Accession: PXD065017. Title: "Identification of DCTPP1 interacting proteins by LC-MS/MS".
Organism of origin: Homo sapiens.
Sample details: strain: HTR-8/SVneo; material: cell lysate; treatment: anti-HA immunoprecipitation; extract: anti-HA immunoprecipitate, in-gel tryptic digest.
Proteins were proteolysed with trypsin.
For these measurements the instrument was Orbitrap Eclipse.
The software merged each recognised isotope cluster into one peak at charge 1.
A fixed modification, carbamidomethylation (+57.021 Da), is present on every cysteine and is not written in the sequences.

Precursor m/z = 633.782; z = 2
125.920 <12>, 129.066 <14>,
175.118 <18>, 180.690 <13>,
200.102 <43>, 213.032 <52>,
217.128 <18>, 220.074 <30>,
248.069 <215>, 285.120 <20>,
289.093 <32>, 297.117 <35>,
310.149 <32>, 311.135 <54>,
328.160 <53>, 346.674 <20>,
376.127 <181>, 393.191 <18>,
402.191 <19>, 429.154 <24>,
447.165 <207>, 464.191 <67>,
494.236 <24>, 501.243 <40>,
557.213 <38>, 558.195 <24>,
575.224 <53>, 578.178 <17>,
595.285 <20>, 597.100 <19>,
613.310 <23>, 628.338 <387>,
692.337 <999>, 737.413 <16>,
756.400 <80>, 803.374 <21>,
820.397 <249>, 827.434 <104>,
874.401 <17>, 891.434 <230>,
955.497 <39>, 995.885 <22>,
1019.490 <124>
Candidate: SCQAQPTTM(ox)AR (confidence 99%)
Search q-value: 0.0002; Protein: Kappa-casein (CSN3, P02668); Organism: Bos taurus
Explained peaks:
175.118 y1
200.102 int. QA
220.074 a2
248.069 b2
289.093 int. CQ
328.160 int. QAQ
346.674 y6 2+
376.127 b3
393.191 y3
402.191 y7-NH3 2+
429.154 b4-H2O
447.165 b4
494.236 y4
501.243 y9-H2O 2+
557.213 b5-H2O
558.195 b5-NH3
575.224 b5
595.285 y5
628.338 y6-CH4SO
692.337 y6
756.400 y7-CH4SO
803.374 y7-NH3
820.397 y7
827.434 y8-CH4SO
874.401 y8-NH3
891.434 y8
955.497 y9-CH4SO
1019.490 y9